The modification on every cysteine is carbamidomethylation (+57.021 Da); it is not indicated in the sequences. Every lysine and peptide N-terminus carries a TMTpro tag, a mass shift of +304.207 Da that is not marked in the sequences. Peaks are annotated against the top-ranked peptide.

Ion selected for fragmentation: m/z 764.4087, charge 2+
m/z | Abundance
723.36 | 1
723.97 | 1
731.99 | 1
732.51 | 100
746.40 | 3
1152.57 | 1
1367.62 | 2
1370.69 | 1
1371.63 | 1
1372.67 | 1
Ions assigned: none
Peptide: AANASTSSLVM(ox)R 60%
Measured neutral mass: 1526.803 Da

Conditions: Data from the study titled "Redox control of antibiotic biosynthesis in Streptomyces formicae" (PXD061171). Sample origin: Streptomyces formicae. Recorded for this sample: material: whole-cell biomass; medium: SFM agar; time: 5 days growth. The enzyme used for digestion was trypsin. Mass spectrometer Orbitrap Eclipse, fragmentation CID. MS2 resolution: low (0.5 m/z tolerance).